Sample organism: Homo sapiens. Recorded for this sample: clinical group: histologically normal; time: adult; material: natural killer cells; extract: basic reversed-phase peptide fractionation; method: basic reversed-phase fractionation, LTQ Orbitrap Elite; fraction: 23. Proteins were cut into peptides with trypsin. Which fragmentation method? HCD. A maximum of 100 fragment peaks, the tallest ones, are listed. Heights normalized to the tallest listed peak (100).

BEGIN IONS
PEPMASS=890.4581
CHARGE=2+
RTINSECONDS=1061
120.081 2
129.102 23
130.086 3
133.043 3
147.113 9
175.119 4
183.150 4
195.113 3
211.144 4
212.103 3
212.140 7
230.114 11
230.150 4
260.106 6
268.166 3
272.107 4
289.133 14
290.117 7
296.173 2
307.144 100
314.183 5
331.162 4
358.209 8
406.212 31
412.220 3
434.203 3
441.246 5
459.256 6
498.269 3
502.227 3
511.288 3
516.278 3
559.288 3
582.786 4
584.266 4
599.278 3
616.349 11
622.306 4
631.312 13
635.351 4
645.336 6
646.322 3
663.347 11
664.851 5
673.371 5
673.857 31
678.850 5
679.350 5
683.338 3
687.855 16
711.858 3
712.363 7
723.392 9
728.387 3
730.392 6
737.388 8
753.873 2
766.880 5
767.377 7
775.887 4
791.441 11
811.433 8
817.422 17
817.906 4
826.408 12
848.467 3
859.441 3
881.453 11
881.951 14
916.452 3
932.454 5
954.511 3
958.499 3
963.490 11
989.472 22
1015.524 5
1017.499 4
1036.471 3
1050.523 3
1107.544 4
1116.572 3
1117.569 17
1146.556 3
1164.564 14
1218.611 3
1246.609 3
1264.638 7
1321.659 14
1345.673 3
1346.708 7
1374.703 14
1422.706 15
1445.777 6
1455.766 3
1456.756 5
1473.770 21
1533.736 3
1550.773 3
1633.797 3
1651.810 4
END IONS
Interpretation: KTQTGFKGDSGGPLVC(cam)K (confidence 0.99)
Modified residues: carbamidomethylation on C16
Chemical formula: C76H126N22O25S
Error: +1.8 ppm
Intensity explained: 82%
Bonds covered: 16 of 16
Precursor neutral mass: 1778.902 Da
Order taken from the database: none
Peaks accounted for: y2 307.144, y3 406.212, y1-H2O 129.102, y10 989.472, b15 1473.770, y11 1117.569, y8 817.422, b14^2 687.855, y14 1422.706, y13 1321.659, b14 1374.703, y2-H2O 289.133, p-NH3^2 881.951, b12 1164.564, b13^2 631.312, y16^2 826.408, b7 791.441, internal TQ 230.114, b9 963.490, y5 616.349, p-H2O^2 881.453, b6 663.347, y1 147.113, b3 358.209, b15^2 737.388, y12 1264.638, a14 1346.708, y2-NH3 290.117, b2-H2O 212.140, y15-NH3^2 767.377, a15 1445.777, b4 459.256, b6-H2O 645.336, internal VC(cam) 260.106, y7 730.392, y6 673.371, b4-H2O 441.246, y15-H2O^2 766.880, b14-H2O^2 M+1 679.350, y9 932.454, b14-H2O^2 678.850, b15-NH3 1456.756, b2 230.150, b12^2 582.786, y15^2 775.887, a6 635.351, internal PL-CO 183.150, y16 1651.810, internal TQT 331.162, b13-H2O^2 622.306, b11 1107.544, internal PL 211.144, b15-H2O 1455.766, internal GPL 268.166, b5 516.278, y1-NH3 130.086, b10 1050.523, y15 1550.773, imm C(cam) 133.043, b15-H2O^2 728.387, b8 848.467, internal QTGF 434.203, internal GGP 212.103, y11^2 559.288, b12-H2O 1146.556, y14^2 711.858, b16 1633.797, b5-H2O 498.269, y15-NH3 1533.736, b6-NH3 646.322, imm F 120.081